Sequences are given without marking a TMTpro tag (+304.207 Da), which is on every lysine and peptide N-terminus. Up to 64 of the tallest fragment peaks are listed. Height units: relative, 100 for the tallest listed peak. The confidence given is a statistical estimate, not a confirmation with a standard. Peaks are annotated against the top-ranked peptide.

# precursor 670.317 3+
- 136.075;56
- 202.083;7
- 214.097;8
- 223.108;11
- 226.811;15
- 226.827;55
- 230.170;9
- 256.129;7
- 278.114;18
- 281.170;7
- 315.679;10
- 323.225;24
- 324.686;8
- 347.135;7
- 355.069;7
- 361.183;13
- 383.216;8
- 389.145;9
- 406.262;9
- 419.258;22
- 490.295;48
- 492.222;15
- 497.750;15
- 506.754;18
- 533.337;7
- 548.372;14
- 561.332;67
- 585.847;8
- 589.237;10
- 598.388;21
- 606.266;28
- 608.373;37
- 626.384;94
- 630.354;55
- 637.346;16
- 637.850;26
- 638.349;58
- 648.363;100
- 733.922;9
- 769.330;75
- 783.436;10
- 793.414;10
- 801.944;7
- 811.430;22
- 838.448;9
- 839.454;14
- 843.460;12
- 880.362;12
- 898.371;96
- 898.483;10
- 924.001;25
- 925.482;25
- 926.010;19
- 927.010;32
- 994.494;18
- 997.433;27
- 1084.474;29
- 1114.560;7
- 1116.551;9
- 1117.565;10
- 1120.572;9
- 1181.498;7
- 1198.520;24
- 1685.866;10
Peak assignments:
136.075 → imm(Y)
202.083 → NS internal
278.114 → YN internal
361.183 → y3
419.258 → b1
490.295 → b2
492.222 → y4
533.337 → a3
561.332 → b3
589.237 → y5-NH3
606.266 → y5
630.354 → b4-H2O
648.363 → b4
769.330 → y6
783.436 → a5
793.414 → b5-H2O
811.430 → b5
880.362 → y7-H2O
898.371 → y7
994.494 → b7-H2O
997.433 → y8
1084.474 → y9
1181.498 → y10-NH3
1198.520 → y10
ID: NAASYNSVEYNMADR
Match confidence: 99%
Elemental formula: C78[13C]7H130N22[15N]2O30S | Calculated monoisotopic mass: 2007.9281 Da | Cleavages seen: 12 of 14 | Protein match: Bdellovibrio beta-sandwich domain-containing protein (Bd1046, Q6MP22) | Protein positions: 222-236 | Order taken from the database: A13-R15

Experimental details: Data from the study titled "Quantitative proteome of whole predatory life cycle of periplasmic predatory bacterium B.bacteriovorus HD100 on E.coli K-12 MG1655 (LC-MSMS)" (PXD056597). Sample: Bdellovibrio bacteriovorus HD100. Conditions of this sample: strain: HD100 and K-12 MG1655; material: cell pellet; genotype: wild type; medium: Ca/HEPES buffer. The digestion used trypsin. The instrument was Orbitrap Fusion Lumos.